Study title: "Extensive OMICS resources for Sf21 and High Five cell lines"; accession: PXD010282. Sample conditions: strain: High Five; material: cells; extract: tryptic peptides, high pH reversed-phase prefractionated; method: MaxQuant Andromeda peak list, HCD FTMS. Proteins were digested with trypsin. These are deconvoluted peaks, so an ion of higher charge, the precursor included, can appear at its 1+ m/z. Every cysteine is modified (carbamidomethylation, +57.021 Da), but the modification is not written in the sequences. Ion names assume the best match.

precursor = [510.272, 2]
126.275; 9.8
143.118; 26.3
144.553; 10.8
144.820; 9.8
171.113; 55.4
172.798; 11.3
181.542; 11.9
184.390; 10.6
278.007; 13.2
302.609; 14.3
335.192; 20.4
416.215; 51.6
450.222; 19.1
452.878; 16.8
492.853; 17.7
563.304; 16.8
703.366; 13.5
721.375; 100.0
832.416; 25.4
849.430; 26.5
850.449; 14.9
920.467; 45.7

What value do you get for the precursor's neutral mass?
That works out to 1018.529 Da: (m/z − 1.00728) × 2.

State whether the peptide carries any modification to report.
No, none to report.

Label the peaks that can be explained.
721.375 y7
171.113 b2
416.215 y8-H2O²⁺
920.467 y9
849.430 y8
143.118 a2
335.192 y3
450.222 y4
563.304 y5
703.366 y7-H2O

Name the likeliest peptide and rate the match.
VAQSAIDTSK
Certainty: almost certain, 99%

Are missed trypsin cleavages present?
The peptide contains none.

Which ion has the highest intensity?
The ion y7 gives the peak at m/z 721.375; it corresponds to the last 7 residues (SAIDTSK), charge 1+.

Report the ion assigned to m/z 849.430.
m/z: 849.430 | Ion: y8 | Description: the last 8 residues (QSAIDTSK), charge 1+